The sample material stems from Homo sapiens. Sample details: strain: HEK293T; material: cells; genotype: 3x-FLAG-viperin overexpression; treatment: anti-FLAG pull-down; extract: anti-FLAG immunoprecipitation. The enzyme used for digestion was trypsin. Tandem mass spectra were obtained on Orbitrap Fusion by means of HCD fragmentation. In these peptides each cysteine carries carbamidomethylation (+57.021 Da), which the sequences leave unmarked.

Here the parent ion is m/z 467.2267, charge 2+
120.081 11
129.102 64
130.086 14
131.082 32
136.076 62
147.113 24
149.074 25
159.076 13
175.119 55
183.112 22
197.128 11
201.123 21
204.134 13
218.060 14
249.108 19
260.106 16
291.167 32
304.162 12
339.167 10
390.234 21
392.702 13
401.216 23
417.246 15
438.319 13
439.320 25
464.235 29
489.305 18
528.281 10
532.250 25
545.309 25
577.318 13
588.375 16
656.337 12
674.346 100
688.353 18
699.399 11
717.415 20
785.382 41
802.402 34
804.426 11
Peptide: MQEQLER
Estimated probability: 0.99
Molecular formula: C37H64N12O14S
Precursor mass error: +0.3 ppm
Share of listed intensity explained: 34%
Bonds covered: 6 of 6
Neutral mass: 932.439 Da
Order taken from the database: none
Marked peaks: 175.119 -> y1; 304.162 -> y2; 417.246 -> y3; 545.309 -> y4; 674.346 -> y5; 802.402 -> y6; 260.106 -> b2; 528.281 -> y4-NH3; 656.337 -> y5-H2O; 785.382 -> y6-NH3; 392.702 -> y6-H2O^2+
Likely also present: GCEVVVSGK (2+), giving 147.113 -> y1; 204.134 -> y2; 218.060 -> b2; 291.167 -> y3; 390.234 -> y4; 489.305 -> y5; 588.375 -> y6; 717.415 -> y7